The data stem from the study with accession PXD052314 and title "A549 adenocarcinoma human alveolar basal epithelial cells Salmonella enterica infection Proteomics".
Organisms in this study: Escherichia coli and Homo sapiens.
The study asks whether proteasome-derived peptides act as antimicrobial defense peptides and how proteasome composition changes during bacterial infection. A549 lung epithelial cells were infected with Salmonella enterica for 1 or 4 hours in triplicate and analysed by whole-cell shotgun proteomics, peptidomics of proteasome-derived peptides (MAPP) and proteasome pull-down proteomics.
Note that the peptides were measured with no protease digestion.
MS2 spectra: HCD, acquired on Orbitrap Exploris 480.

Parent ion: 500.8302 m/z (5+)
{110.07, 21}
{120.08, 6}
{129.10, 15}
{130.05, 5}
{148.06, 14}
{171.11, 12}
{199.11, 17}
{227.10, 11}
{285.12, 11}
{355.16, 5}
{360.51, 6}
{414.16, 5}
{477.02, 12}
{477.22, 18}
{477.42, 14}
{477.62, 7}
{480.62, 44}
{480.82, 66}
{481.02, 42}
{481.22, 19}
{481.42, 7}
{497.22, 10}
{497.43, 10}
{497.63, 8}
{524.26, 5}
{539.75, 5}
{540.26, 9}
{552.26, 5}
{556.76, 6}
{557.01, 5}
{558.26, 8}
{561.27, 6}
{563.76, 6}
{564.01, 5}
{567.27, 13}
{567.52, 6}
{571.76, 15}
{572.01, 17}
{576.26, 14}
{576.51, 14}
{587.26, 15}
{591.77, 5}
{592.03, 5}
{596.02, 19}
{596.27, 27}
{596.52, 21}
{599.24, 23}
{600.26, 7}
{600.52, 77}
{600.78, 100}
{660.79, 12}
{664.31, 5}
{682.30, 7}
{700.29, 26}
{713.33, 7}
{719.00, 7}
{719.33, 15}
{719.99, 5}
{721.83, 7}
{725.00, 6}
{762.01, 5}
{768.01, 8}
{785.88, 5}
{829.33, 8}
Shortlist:
- TPEQEKDKSHFTDKETGQEHE [99%]
PTMs: none | Elemental formula: C104H158N30O42 | Share of listed intensity explained: 43% | Backbone bonds with an ion: 12 of 20 | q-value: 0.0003 | Taxon: Homo sapiens
Ion assignments:
ion	m/z
y20^5 M+1	480.82
y20^5	480.62
y20^5 M+2	481.02
y6	700.29
y5	599.24
imm(H)	110.07
y20^5 M+3	481.22
b2	199.11
y10++	587.26
y1	148.06
a2	171.11
y11++	660.79
y2	285.12
parent-NH3^5	497.43
parent-H2O^5	497.22
parent-NH3^5 M+1	497.63
y7	829.33
y14+++	558.26
y19+++	768.01
y18+++	725.00
imm(F)	120.08
PEQ internal	355.16
y3	414.16
y1-H2O	130.05
b11++	664.31